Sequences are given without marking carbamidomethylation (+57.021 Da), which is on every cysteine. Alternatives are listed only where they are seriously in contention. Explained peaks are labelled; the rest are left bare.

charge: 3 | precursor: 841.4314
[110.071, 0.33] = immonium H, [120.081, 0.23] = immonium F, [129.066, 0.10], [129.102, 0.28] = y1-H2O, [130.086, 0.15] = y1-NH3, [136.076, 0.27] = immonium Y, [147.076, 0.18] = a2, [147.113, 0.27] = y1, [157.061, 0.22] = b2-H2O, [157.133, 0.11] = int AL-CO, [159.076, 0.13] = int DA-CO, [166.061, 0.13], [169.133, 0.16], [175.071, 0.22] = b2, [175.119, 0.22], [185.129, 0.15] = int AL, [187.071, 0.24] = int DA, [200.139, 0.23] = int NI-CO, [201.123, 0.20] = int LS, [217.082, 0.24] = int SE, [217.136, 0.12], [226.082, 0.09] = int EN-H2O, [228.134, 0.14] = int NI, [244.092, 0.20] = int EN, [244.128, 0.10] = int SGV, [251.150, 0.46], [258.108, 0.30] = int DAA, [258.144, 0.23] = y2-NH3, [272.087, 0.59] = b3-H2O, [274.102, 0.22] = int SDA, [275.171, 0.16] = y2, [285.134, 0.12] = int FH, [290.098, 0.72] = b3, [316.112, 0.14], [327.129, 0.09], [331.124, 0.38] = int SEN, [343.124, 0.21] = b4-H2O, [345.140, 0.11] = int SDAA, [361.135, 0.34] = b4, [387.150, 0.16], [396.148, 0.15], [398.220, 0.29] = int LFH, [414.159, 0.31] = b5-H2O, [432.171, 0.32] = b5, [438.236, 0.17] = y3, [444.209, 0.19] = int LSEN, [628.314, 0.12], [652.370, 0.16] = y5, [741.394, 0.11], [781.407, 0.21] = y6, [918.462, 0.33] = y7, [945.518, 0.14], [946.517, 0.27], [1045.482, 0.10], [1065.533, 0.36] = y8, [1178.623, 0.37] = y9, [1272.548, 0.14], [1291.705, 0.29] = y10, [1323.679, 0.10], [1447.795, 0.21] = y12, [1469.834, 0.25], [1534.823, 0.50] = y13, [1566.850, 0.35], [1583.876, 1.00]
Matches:
  SSDAALSENISGVILFHETLYQK, 0.99
Elemental formula: C112H176N28O38; Precursor mass error: +0.9 ppm; Intensity explained: 72%; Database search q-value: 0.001; Protein match: Fructose-bisphosphate aldolase (LOC118274664, A0A9R0DU87); Position in protein: 93-115; Observed mass: 2521.272 Da

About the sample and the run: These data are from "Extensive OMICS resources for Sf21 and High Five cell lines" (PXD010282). The study's record names Spodoptera frugiperda and Trichoplusia ni. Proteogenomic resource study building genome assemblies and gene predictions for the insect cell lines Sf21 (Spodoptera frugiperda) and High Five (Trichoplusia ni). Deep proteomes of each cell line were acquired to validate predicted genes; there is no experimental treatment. Conditions of this sample: strain: Sf21; material: cells; extract: tryptic peptides, high pH reversed-phase prefractionated; method: MaxQuant Andromeda peak list, HCD FTMS. The proteins had been digested by trypsin. Note that fragments of known charge are reported as if singly charged.